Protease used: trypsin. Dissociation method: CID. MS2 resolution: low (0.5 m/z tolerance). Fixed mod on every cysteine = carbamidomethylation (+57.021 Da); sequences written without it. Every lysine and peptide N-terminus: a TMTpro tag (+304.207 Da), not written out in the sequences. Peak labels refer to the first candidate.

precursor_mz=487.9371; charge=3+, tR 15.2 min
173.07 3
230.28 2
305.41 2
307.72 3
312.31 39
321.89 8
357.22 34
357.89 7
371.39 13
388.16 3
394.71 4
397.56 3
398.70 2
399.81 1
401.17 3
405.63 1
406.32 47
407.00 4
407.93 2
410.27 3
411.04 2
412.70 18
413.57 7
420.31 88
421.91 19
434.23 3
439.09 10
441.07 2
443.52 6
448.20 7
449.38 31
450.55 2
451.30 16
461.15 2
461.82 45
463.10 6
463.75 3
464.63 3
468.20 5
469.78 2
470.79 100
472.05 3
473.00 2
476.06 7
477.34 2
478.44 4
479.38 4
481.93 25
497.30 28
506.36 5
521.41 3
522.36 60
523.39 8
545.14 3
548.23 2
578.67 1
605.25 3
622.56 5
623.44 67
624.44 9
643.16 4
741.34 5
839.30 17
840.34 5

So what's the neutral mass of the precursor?
The calculation (m/z − 1.00728) × 3 returns 1460.789 Da.

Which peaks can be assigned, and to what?
  451.30 y1
  522.36 y2
  623.44 y3
  312.31 y3²⁺
  410.27 y5²⁺
  643.16 b3
  839.30 b5
  420.31 b5²⁺
  470.79 b6²⁺
  506.36 b7²⁺
  741.34 b5-H3PO4
  371.39 b5-H3PO4²⁺
  421.91 b6-H3PO4²⁺
  461.82 b6-H2O²⁺
  497.30 b7-H2O²⁺
  448.20 a2
  481.93 p-H2O³⁺
  523.39 y2+i
  624.44 y3+i
  840.34 b5+i

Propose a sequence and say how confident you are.
GNS[Phospho]PVTAK
Match confidence: 0.99